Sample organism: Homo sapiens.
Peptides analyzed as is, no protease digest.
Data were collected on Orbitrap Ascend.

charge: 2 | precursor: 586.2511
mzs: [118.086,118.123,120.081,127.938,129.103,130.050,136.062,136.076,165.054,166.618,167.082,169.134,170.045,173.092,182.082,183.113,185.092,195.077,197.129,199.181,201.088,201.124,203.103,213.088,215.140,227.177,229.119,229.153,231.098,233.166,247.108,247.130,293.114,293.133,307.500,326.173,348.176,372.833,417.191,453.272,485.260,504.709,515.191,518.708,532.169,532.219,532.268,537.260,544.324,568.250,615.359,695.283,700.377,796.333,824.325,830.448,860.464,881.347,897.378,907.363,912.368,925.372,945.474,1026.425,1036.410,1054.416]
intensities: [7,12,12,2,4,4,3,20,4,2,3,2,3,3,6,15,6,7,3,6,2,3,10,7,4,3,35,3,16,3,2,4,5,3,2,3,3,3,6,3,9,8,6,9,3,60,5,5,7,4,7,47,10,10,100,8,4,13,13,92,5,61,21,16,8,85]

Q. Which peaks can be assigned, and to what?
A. [(118.086, "y1"), (247.130, "y2"), (348.176, "y3"), (417.191, "b3"), (532.219, "b4"), (695.283, "b5"), (824.325, "b6"), (925.372, "b7"), (1054.416, "b8"), (229.119, "y2-H2O"), (515.191, "b4-NH3"), (907.363, "b7-H2O"), (1036.410, "b8-H2O"), (518.708, "b8-H2O^2"), (796.333, "a6"), (897.378, "a7"), (1026.425, "a8"), (203.103, "int ET-CO"), (213.088, "int ET-H2O"), (231.098, "int ET"), (293.114, "int YE"), (136.076, "immonium Y")]

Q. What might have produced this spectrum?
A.
1. REMDYETEV | firm, 99%

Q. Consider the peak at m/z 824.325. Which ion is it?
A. Ion: b6. m/z: 824.325. Corresponds to the first 6 residues (REMDYE), charge 1+.

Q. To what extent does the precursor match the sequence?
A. The m/z calculates to 586.2504, so the error is +1.1 ppm.